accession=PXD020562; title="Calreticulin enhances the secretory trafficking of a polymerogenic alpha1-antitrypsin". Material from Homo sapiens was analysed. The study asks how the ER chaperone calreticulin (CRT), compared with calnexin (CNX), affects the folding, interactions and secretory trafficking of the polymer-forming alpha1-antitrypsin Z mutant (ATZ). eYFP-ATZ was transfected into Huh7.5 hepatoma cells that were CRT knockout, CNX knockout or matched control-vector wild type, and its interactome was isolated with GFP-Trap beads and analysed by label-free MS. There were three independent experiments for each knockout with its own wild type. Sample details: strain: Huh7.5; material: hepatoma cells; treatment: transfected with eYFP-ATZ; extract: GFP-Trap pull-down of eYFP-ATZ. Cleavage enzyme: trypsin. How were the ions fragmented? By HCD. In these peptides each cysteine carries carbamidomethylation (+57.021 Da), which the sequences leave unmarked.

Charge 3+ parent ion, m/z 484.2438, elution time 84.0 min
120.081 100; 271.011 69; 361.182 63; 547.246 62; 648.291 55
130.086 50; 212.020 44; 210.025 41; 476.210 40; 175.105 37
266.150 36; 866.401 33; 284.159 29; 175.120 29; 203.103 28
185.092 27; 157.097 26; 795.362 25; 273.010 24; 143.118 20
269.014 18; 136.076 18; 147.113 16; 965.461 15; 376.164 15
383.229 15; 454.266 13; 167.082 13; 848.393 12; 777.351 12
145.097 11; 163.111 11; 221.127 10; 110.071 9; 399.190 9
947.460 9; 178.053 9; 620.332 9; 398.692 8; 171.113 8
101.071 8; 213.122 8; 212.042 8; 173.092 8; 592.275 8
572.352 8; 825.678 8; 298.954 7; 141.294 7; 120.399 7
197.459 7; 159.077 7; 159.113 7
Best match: TTPSVVAFTADGER
Match probability: 99%
Mods: none; Formula: C62H99N17O23; Theoretical neutral mass: 1449.7100 Da; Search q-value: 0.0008; Precursor neutral mass: 1449.710 Da; Order not fixed by the main ion series: P3-V5, G12-E13
Marked peaks: 120.081 [Imm-F]; 143.118 [int. VA-CO]; 145.097 [int. TA-CO]; 171.113 [int. VA]; 173.092 [int. TA]; 175.105 [a2]; 175.120 [y1]; 185.092 [b2-H2O]; 203.103 [b2]; 266.150 [int. PSV-H2O]; 284.159 [int. PSV]; 361.182 [y3]; 383.229 [int. PSVV]; 454.266 [int. PSVVA]; 476.210 [y4]; 547.246 [y5]; 648.291 [y6]; 777.351 [y7-H2O]; 795.362 [y7]; 848.393 [y8-H2O]; 866.401 [y8]; 947.460 [y9-H2O]; 965.461 [y9]